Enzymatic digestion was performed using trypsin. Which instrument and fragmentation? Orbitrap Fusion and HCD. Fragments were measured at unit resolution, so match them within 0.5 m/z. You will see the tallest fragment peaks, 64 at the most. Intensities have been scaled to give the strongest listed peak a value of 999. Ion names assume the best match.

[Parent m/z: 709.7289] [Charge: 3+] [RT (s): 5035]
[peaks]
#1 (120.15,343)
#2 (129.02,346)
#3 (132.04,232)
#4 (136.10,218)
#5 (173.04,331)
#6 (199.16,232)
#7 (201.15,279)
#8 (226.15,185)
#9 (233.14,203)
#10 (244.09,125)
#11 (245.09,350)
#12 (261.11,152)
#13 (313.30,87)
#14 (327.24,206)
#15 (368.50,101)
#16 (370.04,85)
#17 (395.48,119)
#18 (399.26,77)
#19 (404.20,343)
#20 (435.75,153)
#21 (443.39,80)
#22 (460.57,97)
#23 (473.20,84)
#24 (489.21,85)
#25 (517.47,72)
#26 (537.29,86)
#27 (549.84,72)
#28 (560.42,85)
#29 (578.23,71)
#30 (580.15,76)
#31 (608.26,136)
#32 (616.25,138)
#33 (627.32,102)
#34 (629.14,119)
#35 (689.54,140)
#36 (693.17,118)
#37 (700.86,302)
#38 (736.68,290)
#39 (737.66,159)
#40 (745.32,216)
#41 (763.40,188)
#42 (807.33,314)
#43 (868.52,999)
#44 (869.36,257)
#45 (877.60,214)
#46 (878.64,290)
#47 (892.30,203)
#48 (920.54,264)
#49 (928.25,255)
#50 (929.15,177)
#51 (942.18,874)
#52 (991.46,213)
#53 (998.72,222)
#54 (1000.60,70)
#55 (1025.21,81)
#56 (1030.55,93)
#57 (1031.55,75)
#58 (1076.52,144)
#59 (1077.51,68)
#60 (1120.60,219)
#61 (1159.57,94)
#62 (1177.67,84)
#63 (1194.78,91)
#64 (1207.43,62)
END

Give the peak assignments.
132.04 = y(1), 245.09 = y(2), 1207.43 = y(11), 199.16 = b(2), 327.24 = b(3), 537.29 = b(5), 608.26 = b(6), 807.33 = b(8), 404.20 = b(8)²⁺, 920.54 = b(9), 991.46 = b(10), 1120.60 = b(11), 1177.67 = b(12), 868.52 = b(17)²⁺, 942.18 = b(18)²⁺, 998.72 = b(19)²⁺, 489.21 = y(4)-H2O, 1159.57 = b(12)-H2O, 120.15 = immonium F

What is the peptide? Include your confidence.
{"TPKPIAQALAEGKSLDDFLI": "99%"}

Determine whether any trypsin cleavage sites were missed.
The missed-cleavage count is 1, with no cut after K13.

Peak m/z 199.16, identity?
Ion: b(2). m/z: 199.16. Corresponds to the first 2 residues (TP), charge 1+.